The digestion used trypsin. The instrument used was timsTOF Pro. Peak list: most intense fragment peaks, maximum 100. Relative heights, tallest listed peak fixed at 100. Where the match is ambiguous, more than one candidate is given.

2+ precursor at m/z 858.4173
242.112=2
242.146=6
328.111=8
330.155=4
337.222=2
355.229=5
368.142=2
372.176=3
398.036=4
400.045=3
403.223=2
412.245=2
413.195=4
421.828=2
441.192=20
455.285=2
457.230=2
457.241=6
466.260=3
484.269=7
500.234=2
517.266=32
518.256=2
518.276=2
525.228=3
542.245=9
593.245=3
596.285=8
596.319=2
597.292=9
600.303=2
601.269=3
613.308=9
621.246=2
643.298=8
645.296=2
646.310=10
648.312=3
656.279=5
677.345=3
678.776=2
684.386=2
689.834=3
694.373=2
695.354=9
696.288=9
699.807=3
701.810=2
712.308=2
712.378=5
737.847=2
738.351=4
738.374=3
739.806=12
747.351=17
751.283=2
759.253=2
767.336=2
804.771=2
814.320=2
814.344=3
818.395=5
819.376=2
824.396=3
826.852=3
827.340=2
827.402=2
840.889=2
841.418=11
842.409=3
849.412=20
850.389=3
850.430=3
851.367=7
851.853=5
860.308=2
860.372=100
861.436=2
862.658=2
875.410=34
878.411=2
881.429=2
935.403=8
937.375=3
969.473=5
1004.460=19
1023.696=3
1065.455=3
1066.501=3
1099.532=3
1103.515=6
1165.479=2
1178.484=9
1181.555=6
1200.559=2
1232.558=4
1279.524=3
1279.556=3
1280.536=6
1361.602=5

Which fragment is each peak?
ion	m/z
b2+	242.146
b3-H2O+	337.222
b3+	355.229
b4-H2O+	466.260
b4+	484.269
y5-NH3+	500.234
y5+	517.266
b5-NH3+	596.285
b5+	613.308
y6+	646.310
a6+	684.386
b6-H2O+	694.373
b6-NH3+	695.354
b6+	712.378
y14++	737.847
y7+	747.351
y8+	818.395
b7-NH3+	824.396
b7+	841.418
precursor-H2O++	849.412
y9+	875.410
b9+	969.473
y10+	1004.460
y11+	1103.515
b11-H2O+	1181.555
y12+	1232.558
y13+	1361.602

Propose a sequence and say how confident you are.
{"QLLEEVEGATEPTGSR": "99%"}

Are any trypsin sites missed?
No site was missed.

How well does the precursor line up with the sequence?
-10.1 ppm, based on a calculated m/z of 858.4260.

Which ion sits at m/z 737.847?
m/z 737.847 is labelled y14++, which refers to the last 14 residues (LEEVEGATEPTGSR), charge 2+.

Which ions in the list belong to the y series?
y5, y6, y7, y8, y9, y10, y11, y12, y13 and y14.